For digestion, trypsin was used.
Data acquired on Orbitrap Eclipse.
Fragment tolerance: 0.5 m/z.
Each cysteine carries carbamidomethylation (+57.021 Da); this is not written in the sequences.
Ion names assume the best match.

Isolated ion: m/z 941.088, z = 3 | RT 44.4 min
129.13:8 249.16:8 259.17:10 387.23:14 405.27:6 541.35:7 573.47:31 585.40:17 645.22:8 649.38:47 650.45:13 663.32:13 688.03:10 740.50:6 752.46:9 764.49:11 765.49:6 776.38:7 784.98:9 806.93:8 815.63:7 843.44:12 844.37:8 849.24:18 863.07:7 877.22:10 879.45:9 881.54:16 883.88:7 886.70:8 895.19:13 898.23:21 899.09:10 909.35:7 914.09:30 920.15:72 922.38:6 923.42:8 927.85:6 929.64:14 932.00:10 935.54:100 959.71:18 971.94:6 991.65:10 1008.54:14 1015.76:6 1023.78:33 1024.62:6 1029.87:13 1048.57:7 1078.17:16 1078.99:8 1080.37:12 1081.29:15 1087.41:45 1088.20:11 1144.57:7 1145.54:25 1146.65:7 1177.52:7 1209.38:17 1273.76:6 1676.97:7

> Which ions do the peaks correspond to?
649.38 y5, 764.49 y6 +D, 879.45 y7 +D, 1008.54 y8 +E, 1145.54 y9 +H, 573.47 y9^2, 688.03 y11^2 +TK, 752.46 y12^2 +E, 895.19 y15^2 +GVE, 959.71 y16^2 +E, 1023.78 y17^2 +K, 1080.37 y18^2 +I, 1144.57 y19^2 +E, 1209.38 y20^2 +E, 849.24 y21^3 +Q, 663.32 b5, 776.38 b6 +I, 1676.97 b14, 971.94 b16^2 +HE, 1029.87 b17^2 +D, 1087.41 b18^2 +D, 387.23 b3-18, 645.22 b5-18, 1078.17 b18-18^2, 249.16 a2, 259.17 b2-18 or y2-17, 935.54 prec-18^3, 650.45 y5 M+1, 765.49 y6 M+1, 1146.65 y9 M+1

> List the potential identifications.
EFQEEIKEGVEETKHEDDPEM[+15.9949]TR
How sure: confident

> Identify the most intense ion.
m/z 935.54 is assigned as prec-18^3, that is, the whole peptide after loss of water.

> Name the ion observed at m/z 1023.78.
m/z 1023.78 is y17^2: the last 17 residues (KEGVEETKHEDDPEMTR), charge 2+.